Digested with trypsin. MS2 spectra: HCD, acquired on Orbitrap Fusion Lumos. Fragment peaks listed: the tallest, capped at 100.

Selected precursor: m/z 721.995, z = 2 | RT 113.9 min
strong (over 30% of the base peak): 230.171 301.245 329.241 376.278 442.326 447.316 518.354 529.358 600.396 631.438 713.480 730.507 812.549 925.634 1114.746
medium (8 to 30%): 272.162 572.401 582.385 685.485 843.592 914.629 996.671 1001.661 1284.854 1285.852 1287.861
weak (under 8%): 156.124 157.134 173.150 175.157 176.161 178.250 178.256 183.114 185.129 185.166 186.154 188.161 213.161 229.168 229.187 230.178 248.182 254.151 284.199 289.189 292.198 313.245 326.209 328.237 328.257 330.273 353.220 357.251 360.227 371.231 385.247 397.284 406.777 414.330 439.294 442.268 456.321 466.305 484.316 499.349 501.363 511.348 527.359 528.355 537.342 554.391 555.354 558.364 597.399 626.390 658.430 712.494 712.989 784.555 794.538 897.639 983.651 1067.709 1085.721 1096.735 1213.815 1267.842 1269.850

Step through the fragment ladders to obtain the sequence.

The neutral mass is 1441.975 Da for the 2+ precursor at m/z 721.995.

y ions, from the C-terminus, starting at water plus a proton (19.018):
y1 376.278: +357.260 = K(+229.16)
y2 447.316: +71.038 = A
y3 518.354: +71.038 = A
y4 631.438: +113.084 = L/I
y5 730.507: +99.069 = V
y6 843.592: +113.085 = L/I
y7 914.629: +71.037 = A
y8 1001.661: +87.032 = S
y9 1114.746: +113.085 = L/I
What remains between the final y ion and the whole peptide (MH+)? 328.24 = V with the terminal +229.16

The b ladder begins at 1.007 (a proton) and is read from the N-terminus:
b1 329.241: +328.234 = V with the terminal +229.16
b2 442.326: +113.085 = L/I
b3 529.358: +87.032 = S
b4 600.396: +71.038 = A
b5 713.480: +113.084 = L/I
b6 812.549: +99.069 = V
b7 925.634: +113.085 = L/I
b8 996.671: +71.037 = A
b9 1067.709: +71.038 = A
Gap between the last b ion and the whole peptide (MH+, less water): 357.26 = K(+229.16)

Match: [TMT6plex]-VLSAIVLAAK[TMT6plex], calculated mass 1441.964 Da. The steps do not tell L from I, so the letters chosen there are not shown by the ladders.

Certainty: secure, 99%
Fragment matches:
mz,ion
376.278,y1
447.316,y2
518.354,y3
631.438,y4
730.507,y5
843.592,y6
914.629,y7
1001.661,y8
1114.746,y9
329.241,b1
442.326,b2
529.358,b3
600.396,b4
713.480,b5
812.549,b6
925.634,b7
996.671,b8
1067.709,b9
983.651,y8-H2O
1096.735,y9-H2O
511.348,b3-H2O
582.385,b4-H2O
794.538,b6-H2O
301.245,a1
414.330,a2
501.363,a3
572.401,a4
685.485,a5
784.555,a6
897.639,a7
712.989,prec-H2O++
157.134,int AI-CO
185.129,int AI
185.166,int IV-CO
213.161,int IV
254.151,int LSA-H2O
272.162,int LSA
284.199,int AIV
371.231,int SAIV
385.247,int LSAI
397.284,int AIVL
230.171,cleaved tag